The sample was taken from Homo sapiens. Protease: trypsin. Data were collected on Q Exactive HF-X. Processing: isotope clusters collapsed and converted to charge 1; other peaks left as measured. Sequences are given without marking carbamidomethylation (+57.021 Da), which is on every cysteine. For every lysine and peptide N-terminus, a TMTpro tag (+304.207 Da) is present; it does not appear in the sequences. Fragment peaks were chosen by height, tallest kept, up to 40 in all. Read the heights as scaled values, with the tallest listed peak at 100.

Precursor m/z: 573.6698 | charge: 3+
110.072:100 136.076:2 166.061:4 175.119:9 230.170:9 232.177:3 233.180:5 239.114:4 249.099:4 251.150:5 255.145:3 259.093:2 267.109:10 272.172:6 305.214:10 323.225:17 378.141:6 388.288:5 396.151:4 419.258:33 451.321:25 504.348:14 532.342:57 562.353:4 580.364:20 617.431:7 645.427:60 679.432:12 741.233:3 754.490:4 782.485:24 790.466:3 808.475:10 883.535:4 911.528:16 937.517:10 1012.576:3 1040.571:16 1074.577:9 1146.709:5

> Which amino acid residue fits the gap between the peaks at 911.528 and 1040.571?
Peak-to-peak difference 129.043; matches glutamate (E), residue mass 129.043.

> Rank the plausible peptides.
NIIHEEVEK - confident

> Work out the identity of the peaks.
110.072 = imm. H, 239.114 = internal HE-CO, 249.099 = internal HE-H2O, 251.150 = internal IH, 259.093 = internal EE, 267.109 = internal HE, 305.214 = tag ion, 378.141 = internal HEE-H2O, 396.151 = internal HEE, 419.258 = b1, 451.321 = y1, 504.348 = a2, 532.342 = b2, 562.353 = y2-H2O, 580.364 = y2, 617.431 = a3, 645.427 = b3, 679.432 = y3, 754.490 = a4, 782.485 = b4, 790.466 = y4-H2O, 808.475 = y4, 883.535 = a5, 911.528 = b5, 937.517 = y5, 1012.576 = a6, 1040.571 = b6, 1074.577 = y6